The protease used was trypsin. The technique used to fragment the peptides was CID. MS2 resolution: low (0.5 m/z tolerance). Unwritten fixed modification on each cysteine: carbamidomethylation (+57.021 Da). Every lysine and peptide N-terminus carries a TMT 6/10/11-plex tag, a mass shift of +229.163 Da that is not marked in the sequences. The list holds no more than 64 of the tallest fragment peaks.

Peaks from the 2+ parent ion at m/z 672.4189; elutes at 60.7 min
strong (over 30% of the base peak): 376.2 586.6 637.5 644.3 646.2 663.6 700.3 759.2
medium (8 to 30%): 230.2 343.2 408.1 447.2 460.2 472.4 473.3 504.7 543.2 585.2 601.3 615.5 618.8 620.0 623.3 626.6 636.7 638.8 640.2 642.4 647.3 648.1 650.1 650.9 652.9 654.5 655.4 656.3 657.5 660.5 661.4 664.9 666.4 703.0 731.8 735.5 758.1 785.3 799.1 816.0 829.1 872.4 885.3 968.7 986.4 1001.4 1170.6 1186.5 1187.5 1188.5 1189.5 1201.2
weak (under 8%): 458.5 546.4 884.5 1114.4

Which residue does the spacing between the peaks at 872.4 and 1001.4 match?
The gap equals 129.0 and corresponds to glutamate (E), which has a residue mass of 129.0.

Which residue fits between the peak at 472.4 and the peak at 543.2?
The spacing of 70.8 matches alanine (A), whose residue mass is 71.0.

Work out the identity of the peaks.
376.2 is y1, 700.3 is y4, 872.4 is y6, 1001.4 is y7, 343.2 is b1, 472.4 is b2, 543.2 is b3, 644.3 is b4, 663.6 is precursor-H2O++

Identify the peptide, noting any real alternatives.
LEATPVQK (confidence 98%)

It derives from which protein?
MAP7 domain-containing protein 1 (Map7d1, A2AJI0), residues 409 to 416.

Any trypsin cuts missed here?
There are none.

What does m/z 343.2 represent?
The peak at m/z 343.2 comes from b1, that is, the first residue (L), charge 1+.